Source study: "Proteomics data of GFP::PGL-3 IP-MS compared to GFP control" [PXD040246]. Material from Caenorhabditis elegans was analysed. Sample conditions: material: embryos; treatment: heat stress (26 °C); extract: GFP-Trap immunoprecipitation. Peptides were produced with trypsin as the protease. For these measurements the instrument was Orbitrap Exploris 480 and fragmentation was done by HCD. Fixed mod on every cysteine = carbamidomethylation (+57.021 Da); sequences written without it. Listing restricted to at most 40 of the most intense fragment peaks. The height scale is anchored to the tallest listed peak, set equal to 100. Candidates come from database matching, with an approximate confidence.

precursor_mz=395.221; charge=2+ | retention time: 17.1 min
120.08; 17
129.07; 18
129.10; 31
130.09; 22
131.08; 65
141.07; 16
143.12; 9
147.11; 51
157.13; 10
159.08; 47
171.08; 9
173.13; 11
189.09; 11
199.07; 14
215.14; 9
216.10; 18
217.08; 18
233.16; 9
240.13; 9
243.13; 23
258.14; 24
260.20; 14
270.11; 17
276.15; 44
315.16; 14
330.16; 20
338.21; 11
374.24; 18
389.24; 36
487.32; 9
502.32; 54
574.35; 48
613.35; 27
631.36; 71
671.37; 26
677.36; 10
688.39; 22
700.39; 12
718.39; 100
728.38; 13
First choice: ASELLEK (possible); alternatively ASEIIEK (possible)
Mass alone cannot separate the I and L versions.
Annotated peaks, taking the likeliest candidate: 147.11 is y1, 276.15 is y2, 389.24 is y3, 502.32 is y4, 631.36 is y5, 718.39 is y6, 159.08 is b2, 129.10 is y1-H2O, 130.09 is y1-NH3, 258.14 is y2-H2O, 613.35 is y5-H2O, 700.39 is y6-H2O, 141.07 is b2-H2O, 270.11 is b3-H2O, 131.08 is a2, 189.09 is int(SE-CO), 199.07 is int(SE-H2O), 215.14 is int(EL-CO), 217.08 is int(SE), 243.13 is int(EL), 330.16 is int(SEL)